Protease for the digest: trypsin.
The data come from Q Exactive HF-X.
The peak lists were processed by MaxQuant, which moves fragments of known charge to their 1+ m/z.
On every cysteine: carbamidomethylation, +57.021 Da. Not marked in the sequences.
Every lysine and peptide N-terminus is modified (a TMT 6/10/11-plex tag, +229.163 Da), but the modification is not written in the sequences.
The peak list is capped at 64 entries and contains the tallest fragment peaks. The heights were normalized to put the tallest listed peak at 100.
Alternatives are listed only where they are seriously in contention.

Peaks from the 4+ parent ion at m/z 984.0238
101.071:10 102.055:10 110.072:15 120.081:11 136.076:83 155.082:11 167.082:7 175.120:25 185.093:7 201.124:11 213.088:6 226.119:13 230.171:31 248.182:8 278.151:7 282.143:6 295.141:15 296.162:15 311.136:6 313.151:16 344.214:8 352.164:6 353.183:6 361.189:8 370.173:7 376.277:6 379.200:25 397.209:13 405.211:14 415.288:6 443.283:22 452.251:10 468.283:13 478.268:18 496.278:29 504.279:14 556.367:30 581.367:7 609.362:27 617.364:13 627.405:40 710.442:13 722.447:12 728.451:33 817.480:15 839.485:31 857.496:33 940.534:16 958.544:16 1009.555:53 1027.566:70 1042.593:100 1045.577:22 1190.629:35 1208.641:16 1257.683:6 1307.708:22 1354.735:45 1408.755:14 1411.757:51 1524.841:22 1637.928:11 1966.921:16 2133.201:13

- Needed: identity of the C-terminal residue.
  It is arginine (R).

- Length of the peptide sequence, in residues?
  35 residues in total.

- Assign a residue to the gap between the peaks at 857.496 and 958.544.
  Delta = 101.048; match: threonine (T) (residue mass 101.048).

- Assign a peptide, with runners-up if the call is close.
  NVIATETSYVTGSTM[Oxidation]PPTTVILGPSQPQSLIVTER
Confidence: 0.99
Other contenders: none found

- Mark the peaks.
  101.071,imm(Q)
102.055,imm(E)
136.076,imm(Y)
155.082,internal GP
167.082,internal PS-H2O
175.120,y1
185.093,internal PS
201.124,internal VT
226.119,internal QP
230.171,cleaved tag
278.151,internal PPT-H2O
295.141,internal PSQ-H2O
296.162,internal PPT
313.151,internal PSQ
344.214,b1
370.173,internal GPSQ
397.209,internal PPTT
405.211,y3
415.288,a2
443.283,b2
496.278,internal PPTTV
504.279,y4
556.367,b3
609.362,internal PPTTVI
617.364,y5
627.405,b4
710.442,b5-H2O
728.451,b5
817.480,y7
839.485,b6-H2O
857.496,b6
940.534,b7-H2O
958.544,b7
1027.566,b8-H2O
1042.593,y9
1045.577,b8
1190.629,b9-H2O
1208.641,b9
1257.683,y11
1307.708,b10
1354.735,y12
1408.755,b11
1411.757,y13
1524.841,y14
1637.928,y15
2133.201,y20

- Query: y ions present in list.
  y1, y3, y4, y5, y7, y9, y11, y12, y13, y14, y15 and y20.